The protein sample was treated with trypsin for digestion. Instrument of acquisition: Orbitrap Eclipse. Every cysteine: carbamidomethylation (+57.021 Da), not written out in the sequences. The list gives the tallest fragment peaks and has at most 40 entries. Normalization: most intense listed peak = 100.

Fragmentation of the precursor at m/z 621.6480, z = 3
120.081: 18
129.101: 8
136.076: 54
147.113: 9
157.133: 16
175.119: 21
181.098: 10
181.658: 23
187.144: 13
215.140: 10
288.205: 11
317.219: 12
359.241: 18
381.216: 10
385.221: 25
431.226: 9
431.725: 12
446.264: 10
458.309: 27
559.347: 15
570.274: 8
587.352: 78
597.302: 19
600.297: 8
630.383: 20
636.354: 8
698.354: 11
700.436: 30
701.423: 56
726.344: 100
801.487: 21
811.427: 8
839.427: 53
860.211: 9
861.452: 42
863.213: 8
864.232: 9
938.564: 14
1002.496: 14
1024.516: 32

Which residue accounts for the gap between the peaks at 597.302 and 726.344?
Observed difference: 129.042. Matching residue: glutamate (E). Residue mass: 129.043.

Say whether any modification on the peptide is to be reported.
The answer is no.

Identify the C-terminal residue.
Lysine (K).

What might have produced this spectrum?
RLDPDEIYCAALEGIK
ID confidence: 99%

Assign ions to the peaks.
b(6)+ 726.344; y(7)+ 701.423; Y immonium 136.076; b(7)+ 839.427; y(8)+ 861.452; y(9)+ 1024.516; b(3)+ 385.221; y(6)+ 630.383; b(5)+ 597.302; y(5)+ 559.347; b(8)+ 1002.496; y(3)+ 317.219; y(4)+ 446.264; y(1)+ 147.113; y(8)++ 431.226; a(7)+ 811.427; y(1)-H2O+ 129.101

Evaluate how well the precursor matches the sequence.
Compared with the calculated m/z (621.6487), the error amounts to -1.2 ppm.

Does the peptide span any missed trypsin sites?
The sequence shows 1: after R1.

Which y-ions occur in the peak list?
y1, y3, y4, y5, y6, y7, y8 and y9.